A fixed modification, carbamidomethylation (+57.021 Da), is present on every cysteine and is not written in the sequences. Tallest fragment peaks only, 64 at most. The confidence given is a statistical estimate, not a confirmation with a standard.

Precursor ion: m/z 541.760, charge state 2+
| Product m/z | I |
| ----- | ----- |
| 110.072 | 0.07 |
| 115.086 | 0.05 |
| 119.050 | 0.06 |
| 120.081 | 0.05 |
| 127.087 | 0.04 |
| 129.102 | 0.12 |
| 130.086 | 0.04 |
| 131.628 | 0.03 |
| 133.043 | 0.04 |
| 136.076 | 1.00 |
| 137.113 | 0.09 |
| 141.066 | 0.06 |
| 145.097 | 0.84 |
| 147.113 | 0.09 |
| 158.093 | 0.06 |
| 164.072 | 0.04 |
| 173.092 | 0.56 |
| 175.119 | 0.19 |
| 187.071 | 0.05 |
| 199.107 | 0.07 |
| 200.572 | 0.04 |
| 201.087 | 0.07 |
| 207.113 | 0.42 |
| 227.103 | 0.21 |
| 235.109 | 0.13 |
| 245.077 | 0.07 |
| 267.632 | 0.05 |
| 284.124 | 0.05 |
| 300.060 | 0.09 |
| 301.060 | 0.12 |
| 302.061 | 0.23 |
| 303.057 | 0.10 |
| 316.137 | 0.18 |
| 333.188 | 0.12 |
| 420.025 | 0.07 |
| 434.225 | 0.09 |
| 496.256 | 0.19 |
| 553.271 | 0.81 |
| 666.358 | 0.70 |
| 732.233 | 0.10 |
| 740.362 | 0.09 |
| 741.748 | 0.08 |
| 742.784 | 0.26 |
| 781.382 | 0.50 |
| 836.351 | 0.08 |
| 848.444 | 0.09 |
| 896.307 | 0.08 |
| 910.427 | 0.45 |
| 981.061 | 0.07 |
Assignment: TAEDLGYTGR
Confidence in the match: firm, 99%
Could also be: -
Modifications: none
Molecular formula: C45H71N13O18
Calculated mass: 1081.5040 Da
Explained intensity: 62%
Peptide ends: one end was not made by the enzyme
Order not fixed by the main ion series: T1-A2, T8-G9
Ions assigned: 136.076 = immonium Y, 145.097 = a2, 158.093 = y1-NH3, 173.092 = b2, 175.119 = y1, 201.087 = internal AE, 245.077 = internal ED, 284.124 = b3-H2O, 333.188 = y3, 496.256 = y4, 553.271 = y5, 666.358 = y6, 781.382 = y7, 910.427 = y8

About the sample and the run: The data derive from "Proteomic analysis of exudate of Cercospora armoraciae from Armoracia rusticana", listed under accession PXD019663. Sampled organism(s): Cercospora armoraciae. Exudate collected after 20 days on PDA; cold acetone precipitation, urea/SDS solubilisation, DTT/iodoacetamide, filter-aided trypsin digestion; nano-LC C18 120 min gradient on Q Exactive, data-dependent HCD MS/MS, label-free. Recorded for this sample: material: hyphal exudate droplets; medium: potato dextrose agar; time: 20 days growth. Proteins were digested with trypsin. Instrument used: Orbitrap Fusion Lumos.